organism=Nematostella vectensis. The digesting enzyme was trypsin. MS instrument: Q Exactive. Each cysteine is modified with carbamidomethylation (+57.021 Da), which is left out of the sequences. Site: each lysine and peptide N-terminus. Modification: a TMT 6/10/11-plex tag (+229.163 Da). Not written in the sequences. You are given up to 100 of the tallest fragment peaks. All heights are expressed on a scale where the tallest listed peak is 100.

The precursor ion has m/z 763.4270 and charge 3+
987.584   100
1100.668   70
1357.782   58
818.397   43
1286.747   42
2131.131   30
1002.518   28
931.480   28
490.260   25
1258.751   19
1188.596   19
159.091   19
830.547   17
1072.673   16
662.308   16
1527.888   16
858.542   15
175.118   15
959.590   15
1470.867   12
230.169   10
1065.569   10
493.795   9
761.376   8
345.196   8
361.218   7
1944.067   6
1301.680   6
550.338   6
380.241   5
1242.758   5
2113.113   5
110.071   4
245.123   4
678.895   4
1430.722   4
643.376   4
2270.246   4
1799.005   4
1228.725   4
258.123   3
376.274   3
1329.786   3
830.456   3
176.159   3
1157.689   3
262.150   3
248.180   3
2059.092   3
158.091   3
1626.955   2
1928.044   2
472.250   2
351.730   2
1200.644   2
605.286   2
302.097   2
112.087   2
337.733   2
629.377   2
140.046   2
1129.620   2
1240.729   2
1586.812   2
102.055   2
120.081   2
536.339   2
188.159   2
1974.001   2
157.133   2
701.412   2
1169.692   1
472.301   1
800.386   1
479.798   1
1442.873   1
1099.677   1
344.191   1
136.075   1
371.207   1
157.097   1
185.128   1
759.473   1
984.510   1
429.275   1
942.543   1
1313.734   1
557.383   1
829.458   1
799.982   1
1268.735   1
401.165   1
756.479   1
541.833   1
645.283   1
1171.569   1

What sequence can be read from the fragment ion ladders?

Taking the precursor at m/z 763.4270 with its charge of 3+, we get a neutral mass of 2287.259 Da.

From the C-terminus, the y series, with water plus one proton (19.018) as its origin:
y1 175.118: +156.100 = R
y2 262.150: +87.032 = S
y3 361.218: +99.068 = V
y4 490.260: +129.042 = E
y5 605.286: +115.026 = D
y6 662.308: +57.022 = G
y7 761.376: +99.068 = V
y8 818.397: +57.021 = G
y9 931.480: +113.083 = L/I
y10 1002.518: +71.038 = A
y11 1188.596: +186.078 = W
y12 1301.680: +113.084 = L/I
y13 1430.722: +129.042 = E
y? 1586.812: +156.090 = tentatively R, or G + V, order unknown
y? 1944.067: +357.255 = K(+229.16)
Taking the last y ion from MH+ leaves 344.20 = D with the terminal +229.16

Here is the b series, read from the N-terminus and starting from a proton (1.007):
b1 345.196: +344.189 = D with the terminal +229.16
b3 759.473: +414.277 = tentatively G + K(+229.16), order unknown
b4 858.542: +99.069 = V
b5 987.584: +129.042 = E
b6 1100.668: +113.084 = L/I
b7 1286.747: +186.079 = W
b8 1357.782: +71.035 = A
b9 1470.867: +113.085 = L/I
b10 1527.888: +57.021 = G
b11 1626.955: +99.067 = V
b13 1799.005: +172.050 = tentatively D + G, order unknown
b14 1928.044: +129.039 = E
Gap between the last b ion and the whole peptide (MH+, less water): 342.21 = a gap, left open

Joining the ladders at b 759.473 and y 1586.812: 57.01 = G

The sequence assigned to this spectrum is DKGVEIWALGVGDEVSR, and its computed mass is 2287.258 Da. The mass differences alone cannot distinguish L from I.

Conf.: confident
Fragment matches:
175.118,y1 +R
262.150,y2 +S
361.218,y3 +V
490.260,y4 +E
605.286,y5 +D
662.308,y6 +G
761.376,y7 +V
818.397,y8 +G
931.480,y9 +L
1002.518,y10 +A
1188.596,y11 +W
1301.680,y12 +I
1430.722,y13 +E
1586.812,y15 +GV
1944.067,y16 +K
345.196,b1 +D
351.730,b2(2+) +K
759.473,b3 +G
380.241,b3(2+)
858.542,b4 +V
987.584,b5 +E
1100.668,b6 +I
1286.747,b7 +W
1357.782,b8 +A
1470.867,b9 +L
1527.888,b10 +G
1626.955,b11 +V
1799.005,b13 +GD
1928.044,b14 +E
158.091,y1-NH3
245.123,y2-NH3
344.191,y3-NH3
472.250,y4-H2O
645.283,y6-NH3
800.386,y8-H2O
984.510,y10-H2O
1171.569,y11-NH3
541.833,b6-H2O(2+)
1268.735,b7-H2O
830.547,a4
959.590,a5
1072.673,a6
1258.751,a7
1329.786,a8
1442.873,a9
157.097,int GV
157.133,int AL-CO
185.128,int AL
258.123,int WA
302.097,int GDE
371.207,int IWA
401.165,int VGDE
102.055,immonium E
112.087,immonium R-NH3
159.091,immonium W
230.169,tag ion